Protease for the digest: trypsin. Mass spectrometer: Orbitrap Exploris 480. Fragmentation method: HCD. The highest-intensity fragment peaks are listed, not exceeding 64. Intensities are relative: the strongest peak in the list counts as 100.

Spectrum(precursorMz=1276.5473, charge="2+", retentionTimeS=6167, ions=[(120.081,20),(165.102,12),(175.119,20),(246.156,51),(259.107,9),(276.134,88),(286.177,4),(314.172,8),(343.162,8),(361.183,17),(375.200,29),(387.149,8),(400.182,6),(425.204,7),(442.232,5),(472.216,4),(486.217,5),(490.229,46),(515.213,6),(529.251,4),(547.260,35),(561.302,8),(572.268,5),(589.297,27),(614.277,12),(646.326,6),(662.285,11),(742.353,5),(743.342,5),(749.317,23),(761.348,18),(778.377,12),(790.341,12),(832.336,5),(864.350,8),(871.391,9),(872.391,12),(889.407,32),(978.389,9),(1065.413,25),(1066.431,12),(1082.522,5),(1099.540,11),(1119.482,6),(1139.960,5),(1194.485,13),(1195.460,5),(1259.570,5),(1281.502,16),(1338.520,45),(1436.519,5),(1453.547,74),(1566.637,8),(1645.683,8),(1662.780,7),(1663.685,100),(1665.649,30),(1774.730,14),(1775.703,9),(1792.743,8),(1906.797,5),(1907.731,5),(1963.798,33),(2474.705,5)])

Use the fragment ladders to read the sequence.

The precursor is at m/z 1276.5473, its charge is 2+, and its neutral mass is 2551.080 Da.

y series, C-terminal residue first, counted from water plus a proton (19.018):
y1 175.119: +156.101 = R
y2 246.156: +71.037 = A
y3 361.183: +115.027 = D
y4 547.260: +186.077 = W
y5 662.285: +115.025 = D
y6 749.317: +87.032 = S
y7 864.350: +115.033 = D
y8 978.389: +114.039 = N
y9 1065.413: +87.024 = S
y11 1281.502: +216.089 = a gap (could be D + T, or E + S, in either order)
y12 1338.520: +57.018 = G
y13 1453.547: +115.027 = possibly D
y14 1566.637: +113.090 = L/I
y15 1663.685: +97.048 = P
y? 1963.798: +300.113 = a gap (could be H + Y, or N + W, in either order)
Remainder from the last y ion to MH+: 588.29 = a gap that this step does not resolve

b series, N-terminal end first, starting from the mass of a proton (1.007):
b2 276.134: +275.127 = a gap (could be F + Q, or K + M(+15.99), in either order)
b3 375.200: +99.066 = V
b4 490.229: +115.029 = D
b5 589.297: +99.068 = V
b6 646.326: +57.029 = G
b7 761.348: +115.022 = D
b8 889.407: +128.059 = Q
b10 1099.540: +210.133 = a gap (could be L/I + P, in either order)

Partial sequence: {275.127}VDVGDQPL{115.027}G{216.089}SNDSDWDAR. Any L could be I.

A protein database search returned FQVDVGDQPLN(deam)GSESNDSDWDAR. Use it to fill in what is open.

275.127: FQ, 275.127 by calculation
115.027: N(deam), 115.027 by calculation
216.089: SE, 216.075 by calculation
The peptide's calculated mass is 2551.074 Da.

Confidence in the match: 0.99
Peak labels: y15 = 1663.69 | b2 = 276.13 | y13 = 1453.55 | y2 = 246.16 | b4 = 490.23 | y12 = 1338.52 | y4 = 547.26 | y18 = 1963.80 | b8 = 889.41 | b3 = 375.20 | b5 = 589.30 | y9 = 1065.41 | y6 = 749.32 | y1 = 175.12 | Imm-F = 120.08 | b7 = 761.35 | y3 = 361.18 | y11 = 1281.50 | y16-17 = 1774.73 | y10 = 1194.49 | b8-17 = 872.39 | b10 = 1099.54 | y5 = 662.29 | b8-18 = 871.39 | y8 = 978.39 | b2-17 = 259.11 | y15-18 = 1645.68 | y7 = 864.35 | y14 = 1566.64 | internal VDV = 314.17 | internal DVGD = 387.15 | internal QVD = 343.16 | a5 = 561.30 | internal VGDQ = 400.18 | b6 = 646.33 | internal QVDV = 442.23 | b5-17 = 572.27 | b7-18 = 743.34 | y17 = 1906.80 | y15(2+) = 832.34 | y13-17 = 1436.52 | b10-17 = 1082.52 | y4-18 = 529.25 | b4-18 = 472.22